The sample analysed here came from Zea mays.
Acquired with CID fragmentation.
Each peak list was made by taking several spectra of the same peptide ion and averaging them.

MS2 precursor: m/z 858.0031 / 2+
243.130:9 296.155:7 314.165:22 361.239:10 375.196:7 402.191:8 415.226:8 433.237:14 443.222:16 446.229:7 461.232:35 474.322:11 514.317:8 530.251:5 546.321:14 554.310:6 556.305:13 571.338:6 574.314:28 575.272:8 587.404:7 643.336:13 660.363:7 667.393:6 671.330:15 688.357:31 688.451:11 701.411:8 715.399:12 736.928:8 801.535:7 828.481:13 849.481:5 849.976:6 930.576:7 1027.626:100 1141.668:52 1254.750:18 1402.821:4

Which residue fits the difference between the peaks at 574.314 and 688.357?
A residue mass of 114.043, that of asparagine (N), matches the observed gap of 114.043.

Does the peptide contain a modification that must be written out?
Modifications to report: none.

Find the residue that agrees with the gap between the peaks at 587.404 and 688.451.
Measured gap 101.047 versus residue mass 101.048: a match to threonine (T).

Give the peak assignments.
  361.239 y3 +LTK
  474.322 y4 +I
  587.404 y5 +I
  688.451 y6 +T
  801.535 y7 +L
  930.576 y8 +E
  1027.626 y9 +P
  514.317 y9^2
  1141.668 y10 +N
  571.338 y10^2
  1254.750 y11 +L
  701.411 y12^2 +F
  736.928 y13^2 +A
  243.130 b2 +EL
  314.165 b3 +A
  461.232 b4 +F
  574.314 b5 +L
  688.357 b6 +N
  296.155 b3-H2O
  443.222 b4-H2O
  556.305 b5-H2O
  671.330 b6-NH3
  433.237 a4
  546.321 a5
  660.363 a6
  849.481 precursor-NH3^2
  375.196 internal FLN
  446.229 internal AFLN
  554.310 internal PELTI
  667.393 internal PELTII
  849.976 precursor-NH3^2 isotope

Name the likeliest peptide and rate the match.
ELAFLNPELTIILTK (0.99)

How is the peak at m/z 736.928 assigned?
The ion observed at m/z 736.928 is y13^2. It represents the last 13 residues (AFLNPELTIILTK), charge 2+.

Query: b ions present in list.
b2, b3, b4, b5 and b6.

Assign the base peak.
The peak at m/z 1027.626 comes from y9, that is, the last 9 residues (PELTIILTK), charge 1+.

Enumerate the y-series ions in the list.
y3, y4, y5, y6, y7, y8, y9, y10, y11, y12 and y13.